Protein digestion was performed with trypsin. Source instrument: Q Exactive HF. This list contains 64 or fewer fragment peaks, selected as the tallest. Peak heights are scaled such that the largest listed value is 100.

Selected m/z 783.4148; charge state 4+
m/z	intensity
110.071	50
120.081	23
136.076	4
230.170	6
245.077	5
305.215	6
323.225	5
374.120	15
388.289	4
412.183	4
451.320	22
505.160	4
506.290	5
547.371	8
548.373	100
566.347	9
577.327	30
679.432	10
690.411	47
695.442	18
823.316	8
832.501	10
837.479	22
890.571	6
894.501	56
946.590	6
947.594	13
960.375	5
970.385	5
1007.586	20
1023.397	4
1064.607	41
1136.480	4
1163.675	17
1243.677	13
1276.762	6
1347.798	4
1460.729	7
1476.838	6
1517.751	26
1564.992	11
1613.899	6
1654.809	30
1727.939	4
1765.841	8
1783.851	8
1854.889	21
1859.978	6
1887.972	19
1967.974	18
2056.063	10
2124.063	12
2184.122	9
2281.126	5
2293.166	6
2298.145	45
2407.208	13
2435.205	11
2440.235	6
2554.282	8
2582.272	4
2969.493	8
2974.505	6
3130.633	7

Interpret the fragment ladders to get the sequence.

The precursor ion (m/z 783.4148, charge 4+) has a neutral mass of 3129.630 Da.

Start at 19.018 (water plus a proton) and follow the y series from the C-terminus:
y1 451.320: +432.302 = K(+304.21)
y2 548.373: +97.053 = P
y3 695.442: +147.069 = F
y4 832.501: +137.059 = H
y 1243.677: +411.176 = a stretch that the mass alone does not identify
y 1460.729: +217.052 = a gap (could be C(+57.02) + G, in either order)
y 1517.751: +57.022 = G
y 1654.809: +137.058 = H
y 1783.851: +129.042 = E
y 1854.889: +71.038 = A
y 1967.974: +113.085 = L/I
y 2124.063: +156.089 = a gap (could be R, or G + V, in either order)
End of the y ladder to MH+: 1006.57 = a stretch that the mass alone does not identify

Series: b; read from: N-terminus; start: a proton (1.007):
b2 506.290: +505.283 = a gap (could be N + S, after taking off the terminal +304.21, in either order)
b3 577.327: +71.037 = A
b4 690.411: +113.084 = L/I
b5 837.479: +147.068 = F
b6 894.501: +57.022 = G
b7 1007.586: +113.085 = L/I
b8 1064.607: +57.021 = G
b9 1163.675: +99.068 = V
b10 1276.762: +113.087 = L/I
b11 1347.798: +71.036 = A
b12 1476.838: +129.040 = E
b13 1613.899: +137.061 = H
b 1727.939: +114.040 = perhaps N, or G + G
b 1887.972: +160.033 = C(+57.02)
b 2056.063: +168.091 = a gap (could be A + P, in either order)
b 2184.122: +128.059 = Q

From b 1727.939, y 1460.729 and the neutral mass: 57.02 = G
From b 2184.122, y 832.501 and the neutral mass: 115.02 = D

Reading, N- to C-terminus: <505.283>ALFGLGVLAEHGGC[+57.0215]<168.091>QDHFPK[+304.2071] (unresolved stretches are given as masses). Leu and Ile weigh the same, so both are written L.

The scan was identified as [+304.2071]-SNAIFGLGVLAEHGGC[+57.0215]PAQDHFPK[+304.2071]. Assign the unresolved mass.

505.283: [+304.2071]-SN, 505.282 by calculation
168.091: PA, 168.090 by calculation
Total: 3129.632 Da calculated, 3129.630 Da from the precursor.

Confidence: 99%
Annotated peaks:
- immonium H, 110.071
- immonium F, 120.081
- tag ion, 305.215
- PAQD internal, 412.183
- y1+, 451.320
- b2+, 506.290
- y2+, 548.373
- b3+, 577.327
- b4+, 690.411
- y3+, 695.442
- y4+, 832.501
- b5+, 837.479
- b6+, 894.501
- b7+, 1007.586
- b8+, 1064.607
- b9+, 1163.675
- y8+, 1243.677
- b10+, 1276.762
- b11+, 1347.798
- y10+, 1460.729
- b12+, 1476.838
- y11+, 1517.751
- b13+, 1613.899
- y12+, 1654.809
- b15+, 1727.939
- y13-H2O+, 1765.841
- y13+, 1783.851
- y14+, 1854.889
- a16+, 1859.978
- b16+, 1887.972
- y15+, 1967.974
- b18+, 2056.063
- y17+, 2124.063
- b19+, 2184.122
- b20-H2O+, 2281.126
- precursor+, 3130.633